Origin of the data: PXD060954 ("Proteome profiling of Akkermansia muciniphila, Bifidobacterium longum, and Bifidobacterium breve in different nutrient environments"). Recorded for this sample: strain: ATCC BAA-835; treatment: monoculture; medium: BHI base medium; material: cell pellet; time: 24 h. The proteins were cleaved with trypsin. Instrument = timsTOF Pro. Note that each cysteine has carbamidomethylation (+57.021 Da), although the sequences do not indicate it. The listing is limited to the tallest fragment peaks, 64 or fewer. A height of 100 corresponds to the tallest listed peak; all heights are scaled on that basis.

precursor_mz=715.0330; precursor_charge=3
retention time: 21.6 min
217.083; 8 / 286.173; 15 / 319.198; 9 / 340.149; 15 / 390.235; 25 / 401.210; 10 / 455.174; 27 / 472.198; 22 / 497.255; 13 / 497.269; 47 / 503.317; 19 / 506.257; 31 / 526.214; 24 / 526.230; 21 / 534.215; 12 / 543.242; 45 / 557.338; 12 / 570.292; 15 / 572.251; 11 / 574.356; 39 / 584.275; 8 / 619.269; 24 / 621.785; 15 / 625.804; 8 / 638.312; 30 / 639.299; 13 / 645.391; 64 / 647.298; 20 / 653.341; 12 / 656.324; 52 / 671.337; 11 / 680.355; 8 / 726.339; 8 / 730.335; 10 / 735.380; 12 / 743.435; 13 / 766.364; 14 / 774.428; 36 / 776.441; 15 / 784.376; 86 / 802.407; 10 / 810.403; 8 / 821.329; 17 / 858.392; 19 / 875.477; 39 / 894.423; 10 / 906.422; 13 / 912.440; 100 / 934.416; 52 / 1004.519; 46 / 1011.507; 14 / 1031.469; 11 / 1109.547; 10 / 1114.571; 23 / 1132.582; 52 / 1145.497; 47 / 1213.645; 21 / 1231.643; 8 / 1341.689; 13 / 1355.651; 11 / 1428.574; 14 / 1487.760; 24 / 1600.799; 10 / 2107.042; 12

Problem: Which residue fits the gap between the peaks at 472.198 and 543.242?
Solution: Gap 71.044: alanine (A), residue mass 71.037.

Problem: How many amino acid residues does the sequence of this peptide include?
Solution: The peptide has 20 residues.

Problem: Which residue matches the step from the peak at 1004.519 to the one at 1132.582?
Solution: gap=128.063; residue=glutamine (Q); residue mass=128.059

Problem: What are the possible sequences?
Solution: QLDDALQQVQETEAAIATAK [confident]

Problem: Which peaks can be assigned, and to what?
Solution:
mz,ion
319.198,y3+
390.235,y4+
503.317,y5+
574.356,y6+
645.391,y7+
774.428,y8+
875.477,y9+
1004.519,y10+
1132.582,y11+
1231.643,y12+
680.355,y13++
1487.760,y14+
472.198,b4+
543.242,b5+
656.324,b6+
784.376,b7+
912.440,b8+
1011.507,b9+
557.338,y6-NH3+
1114.571,y11-H2O+
1213.645,y12-H2O+
1341.689,y13-H2O+
735.380,y14-H2O++
340.149,b3-NH3+
455.174,b4-NH3+
526.214,b5-NH3+
638.312,b6-H2O+
639.299,b6-NH3+
766.364,b7-H2O+
894.423,b8-H2O+
286.173,internal IAT

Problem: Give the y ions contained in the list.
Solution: y3, y4, y5, y6, y7, y8, y9, y10, y11, y12, y13 and y14.

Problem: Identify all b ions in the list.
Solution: b4, b5, b6, b7, b8 and b9.

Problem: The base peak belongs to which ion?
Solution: m/z 912.440 = b8+; the first 8 residues (QLDDALQQ), charge 1+.

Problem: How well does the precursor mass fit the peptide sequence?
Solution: The computed m/z is 715.0341; the error is therefore -1.5 ppm.